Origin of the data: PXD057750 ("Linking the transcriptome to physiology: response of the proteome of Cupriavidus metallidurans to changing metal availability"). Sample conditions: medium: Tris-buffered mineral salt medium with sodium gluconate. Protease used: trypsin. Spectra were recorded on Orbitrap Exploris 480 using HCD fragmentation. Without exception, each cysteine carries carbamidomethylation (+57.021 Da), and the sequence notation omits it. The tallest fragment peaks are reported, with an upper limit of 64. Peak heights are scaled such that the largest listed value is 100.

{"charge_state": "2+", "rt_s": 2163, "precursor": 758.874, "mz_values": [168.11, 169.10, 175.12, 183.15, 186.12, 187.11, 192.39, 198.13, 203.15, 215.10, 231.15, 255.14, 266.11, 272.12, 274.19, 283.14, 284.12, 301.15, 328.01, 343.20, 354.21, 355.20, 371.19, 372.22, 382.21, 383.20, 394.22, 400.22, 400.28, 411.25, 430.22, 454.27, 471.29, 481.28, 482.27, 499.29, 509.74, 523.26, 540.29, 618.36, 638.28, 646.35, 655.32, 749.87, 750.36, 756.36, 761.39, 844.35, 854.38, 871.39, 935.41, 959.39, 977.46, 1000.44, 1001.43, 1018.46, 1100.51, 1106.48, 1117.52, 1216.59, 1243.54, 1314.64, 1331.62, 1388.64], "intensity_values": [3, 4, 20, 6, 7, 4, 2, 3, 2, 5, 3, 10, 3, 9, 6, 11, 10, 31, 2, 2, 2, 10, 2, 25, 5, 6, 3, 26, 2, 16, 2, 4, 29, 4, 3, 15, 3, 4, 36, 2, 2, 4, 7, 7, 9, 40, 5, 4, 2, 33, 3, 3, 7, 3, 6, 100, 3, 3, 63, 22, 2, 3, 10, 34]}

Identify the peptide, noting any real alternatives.
KGDVVFDTDEHVR
Reliability: 99%

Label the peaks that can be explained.
168.11 is b2-H2O, 169.10 is b2-NH3, 175.12 is y1, 186.12 is b2, 187.11 is internal-DV-CO, 215.10 is internal-DV, 272.12 is internal-GDV, 274.19 is y2, 283.14 is b3-H2O, 284.12 is b3-NH3, 301.15 is b3, 371.19 is internal-GDVV, 372.22 is a4, 382.21 is b4-H2O, 383.20 is b4-NH3, 394.22 is y3-NH3, 400.22 is b4, 411.25 is y3, 471.29 is a5, 481.28 is b5-H2O, 482.27 is b5-NH3, 499.29 is b5, 509.74 is y8++, 523.26 is y4-NH3, 540.29 is y4, 618.36 is a6, 638.28 is y5-NH3, 646.35 is b6, 655.32 is y5, 749.87 is parent-H2O++, 750.36 is parent-NH3++, 756.36 is y6, 761.39 is b7, 871.39 is y7, 977.46 is b9, 1000.44 is y8-H2O, 1001.43 is y8-NH3, 1018.46 is y8, 1100.51 is y9-NH3, 1117.52 is y9, 1216.59 is y10, 1331.62 is y11, 1388.64 is y12

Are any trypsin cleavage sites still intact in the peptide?
Uncut after K1; total 1.